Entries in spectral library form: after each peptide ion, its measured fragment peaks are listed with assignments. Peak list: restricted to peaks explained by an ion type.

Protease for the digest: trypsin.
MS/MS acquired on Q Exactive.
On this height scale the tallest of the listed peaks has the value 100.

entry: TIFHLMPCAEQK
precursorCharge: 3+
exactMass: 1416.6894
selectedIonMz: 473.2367
mz: [919.437, 806.350, 675.312, 612.352, 594.342, 584.355, 578.256, 528.751, 499.264, 481.251, 475.249, 471.269, 401.147, 398.218, 386.204, 338.160, 258.144, 215.139, 187.144, 147.112, 130.086, 129.102, 120.081, 110.071, 104.053, 102.055, 101.071]
int: [9, 5, 22, 11, 3, 6, 11, 3, 16, 3, 5, 5, 8, 28, 4, 3, 4, 14, 84, 18, 11, 23, 100, 22, 35, 6, 14]
ion: ["y8", "y7", "y6", "b5", "b5-H2O", "a5", "y5", "y9^2", "b4", "b4-H2O", "y4", "a4", "int(PCAE)", "int(IFH)", "y3-H2O", "y6^2", "y2-NH3", "b2", "a2", "y1", "y1-NH3", "y1-H2O", "immonium F", "immonium H", "immonium M", "immonium E", "immonium Q"]
Match confidence: 0.99

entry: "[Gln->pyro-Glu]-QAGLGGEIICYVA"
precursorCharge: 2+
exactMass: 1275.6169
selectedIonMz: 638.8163
mz: [925.444, 907.431, 822.435, 709.352, 691.340, 681.358, 596.266, 578.255, 568.272, 493.245, 467.223, 439.228, 413.238, 410.202, 382.209, 380.164, 366.149, 357.176, 353.181, 330.185, 325.187, 267.081, 263.140, 244.092, 243.133, 239.084, 235.143, 228.135, 227.175, 217.100, 215.139, 212.102, 199.180, 189.123, 187.071, 183.076, 171.112, 155.081, 136.075, 115.050, 102.055, 101.071]
int: [6, 2, 5, 17, 2, 2, 69, 6, 6, 2, 20, 2, 2, 31, 3, 6, 3, 12, 16, 2, 11, 2, 1, 6, 2, 6, 4, 1, 1, 5, 3, 2, 2, 30, 2, 5, 2, 1, 100, 2, 2, 1]
ion: ["b10", "b10-H2O", "b9", "b8", "b8-H2O", "y6", "b7", "b7-H2O", "y5", "int(IICY)", "b6", "a6", "int(GEII)", "b5", "a5", "int(ICY)", "int(CYV)", "int(LGGE)", "b4", "int(IIC)", "a4", "int(CY)", "int(YV)", "int(GGE)", "int(EI)", "int(CY-CO)", "int(YV-CO)", "int(GLG)", "int(II)", "int(IC)", "int(EI-CO)", "a3", "int(II-CO)", "y2", "int(GE)", "b2", "y2-H2O", "a2", "immonium Y", "int(GG)", "immonium E", "immonium Q"]
Match confidence: 0.99

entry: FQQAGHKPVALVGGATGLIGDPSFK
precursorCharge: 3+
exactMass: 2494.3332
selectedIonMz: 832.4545
mz: [1318.694, 1276.714, 1219.627, 1201.622, 1177.650, 1162.612, 1105.587, 1034.546, 993.526, 933.501, 876.481, 797.403, 763.398, 669.306, 650.313, 638.861, 593.290, 589.327, 532.785, 478.265, 475.227, 460.254, 404.192, 381.208, 276.134, 259.108, 197.128, 185.128, 169.133, 157.133, 147.112, 129.102, 120.081, 110.071, 101.071]
int: [7, 4, 34, 4, 6, 20, 6, 28, 4, 26, 8, 7, 12, 6, 24, 8, 14, 16, 8, 100, 5, 6, 12, 4, 12, 5, 5, 8, 6, 5, 6, 7, 68, 15, 10]
ion: ["y14", "b12", "y13", "y13-H2O", "b11", "y12", "y11", "y10", "b9", "y9", "y8", "b7", "y7", "b6", "y6", "b12^2", "y5", "b11^2", "b10^2", "y4", "b4", "y4-H2O", "b3", "y3", "b2", "b2-NH3", "int(PV)", "int(AL)", "int(PV-CO)", "int(AL-CO)", "y1", "y1-H2O", "immonium F", "immonium H", "immonium Q"]
Match confidence: 0.99

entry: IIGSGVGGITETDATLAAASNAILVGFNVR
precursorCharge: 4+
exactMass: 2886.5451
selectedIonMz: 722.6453
mz: [1354.679, 1271.650, 1260.693, 1200.608, 1189.666, 1102.631, 1085.585, 988.587, 984.532, 966.526, 917.554, 855.497, 837.483, 804.470, 754.446, 736.437, 691.387, 641.361, 623.349, 592.318, 584.345, 566.333, 535.297, 527.318, 509.306, 447.170, 428.250, 388.230, 344.157, 273.120, 231.097, 228.134, 227.175, 217.081, 215.138, 214.118, 213.159, 202.081, 199.180, 189.086, 187.143, 186.087, 185.164, 185.128, 175.118, 159.076, 158.091, 157.133, 143.081, 120.081, 115.086, 102.055]
int: [8, 3, 2, 4, 5, 4, 3, 7, 5, 2, 20, 3, 2, 40, 5, 2, 32, 5, 5, 100, 2, 2, 16, 9, 3, 3, 4, 6, 4, 3, 3, 3, 11, 4, 3, 4, 3, 5, 27, 3, 3, 2, 7, 5, 10, 2, 2, 3, 5, 13, 2, 3]
ion: ["b15-H2O", "b14", "y12", "b13", "y11", "y10", "b12", "y9", "b11", "b11-H2O", "y8", "b10", "b10-H2O", "y7", "b9", "b9-H2O", "y6", "b8", "b8-H2O", "y5", "b7", "b7-H2O", "y4", "b6", "b6-H2O", "int(TETD)", "b5", "y3", "int(AASN)", "int(ASN)", "int(TE)", "int(GGI)", "b2", "int(TD)", "int(IT)", "int(NV)", "int(LV)", "int(SN)", "a2", "int(TD-CO)", "int(IT-CO)", "int(NA)", "int(LV-CO)", "int(LA)", "y1", "int(AS)", "y1-NH3", "int(LA-CO)", "int(AA)", "immonium F", "int(AA-CO)", "immonium E"]
Match confidence: 0.99

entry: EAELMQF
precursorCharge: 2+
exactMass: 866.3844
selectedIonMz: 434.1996
mz: [574.256, 556.240, 445.210, 443.212, 425.202, 415.219, 408.154, 374.175, 373.188, 356.163, 330.130, 312.118, 277.118, 276.136, 260.107, 245.132, 243.134, 225.123, 217.136, 215.139, 201.086, 183.076, 173.092, 166.086, 120.081, 104.053, 102.055, 101.071]
int: [2, 2, 3, 12, 21, 5, 2, 2, 2, 2, 14, 6, 6, 3, 2, 2, 10, 1, 4, 3, 15, 18, 6, 89, 100, 28, 10, 24]
ion: ["b5", "b5-H2O", "int(AELM)", "b4", "precursor-H2O^2", "a4", "y3-NH3", "int(ELM)", "int(LMQ)", "int(ELM-H2O)", "b3", "b3-H2O", "y2-NH3", "y2-H2O", "int(MQ)", "int(LM)", "int(EL)", "int(EL-H2O)", "int(LM-CO)", "int(EL-CO)", "b2", "b2-H2O", "a2", "y1", "immonium F", "immonium M", "a1", "immonium Q"]
Match confidence: 0.99

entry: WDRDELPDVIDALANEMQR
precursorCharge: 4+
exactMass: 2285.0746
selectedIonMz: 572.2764
mz: [1160.570, 1126.512, 1047.485, 1027.443, 1010.406, 932.457, 861.430, 844.394, 815.367, 798.339, 787.371, 748.341, 731.315, 702.285, 677.304, 674.291, 660.276, 611.303, 563.258, 546.241, 545.250, 540.265, 514.232, 434.216, 425.239, 417.191, 371.192, 312.156, 303.178, 286.152, 229.118, 213.159, 213.087, 201.122, 187.072, 186.086, 185.164, 185.128, 185.091, 175.118, 159.091, 159.076, 158.092, 157.133, 104.053, 102.055, 101.071]
int: [8, 44, 17, 63, 6, 15, 13, 6, 85, 6, 11, 48, 17, 29, 73, 9, 20, 22, 61, 6, 11, 49, 7, 94, 12, 7, 6, 11, 6, 6, 21, 7, 100, 8, 8, 16, 10, 12, 11, 65, 34, 6, 8, 14, 10, 24, 23]
ion: ["y10", "b9", "y9", "b8", "b8-NH3", "y8", "y7", "y7-NH3", "b6", "b6-NH3", "a6", "y6", "y6-NH3", "b5", "y5", "a5", "y5-NH3", "b10-H2O^2", "y4", "y4-NH3", "y4-H2O", "int(PDVID)", "b8^2", "y3", "int(LPDV)", "y3-NH3", "int(DALA)", "int(PDV)", "y2", "y2-NH3", "int(ID)", "int(VI)", "int(PD)", "int(ID-CO)", "int(DA)", "int(AN)", "int(VI-CO)", "int(AL)", "int(PD-CO)", "y1", "immonium W", "int(DA-CO)", "y1-NH3", "int(AL-CO)", "immonium M", "immonium E", "immonium Q"]
Match confidence: 0.99